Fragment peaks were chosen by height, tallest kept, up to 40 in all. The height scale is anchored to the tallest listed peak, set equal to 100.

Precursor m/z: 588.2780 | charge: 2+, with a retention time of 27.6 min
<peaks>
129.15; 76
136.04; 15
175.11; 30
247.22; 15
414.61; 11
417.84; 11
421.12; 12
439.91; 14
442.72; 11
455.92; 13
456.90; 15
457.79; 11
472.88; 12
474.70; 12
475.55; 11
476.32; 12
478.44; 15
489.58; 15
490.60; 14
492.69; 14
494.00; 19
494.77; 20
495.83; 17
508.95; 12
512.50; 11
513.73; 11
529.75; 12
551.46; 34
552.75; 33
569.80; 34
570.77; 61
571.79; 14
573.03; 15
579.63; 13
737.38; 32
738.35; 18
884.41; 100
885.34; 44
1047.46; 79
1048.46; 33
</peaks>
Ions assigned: 175.11 [y1], 551.46 [y4], 737.38 [y6], 884.41 [y7], 442.72 [y7(2+)], 1047.46 [y8], 136.04 [Y immonium], 738.35 [y6 isotope], 885.34 [y7 isotope], 1048.46 [y8 isotope]
Possible identities:
  KYFGENFDR (confidence 99%)
Calculated mass: 1174.5407 Da | Precursor mass error: +0.6 ppm | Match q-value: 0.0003

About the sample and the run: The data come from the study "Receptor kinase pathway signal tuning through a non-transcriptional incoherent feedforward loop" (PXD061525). Material from Arabidopsis thaliana was analysed. Experimental condition: treatment: CLE45 peptide; material: seedlings; dose: 20 nM; time: 2 h treatment; extract: anti-GFP immunoprecipitate, MAKR5 gel band 60-100 kDa. The sample was digested using trypsin. Measured on Orbitrap Fusion. MS2 resolution: low (0.5 m/z tolerance).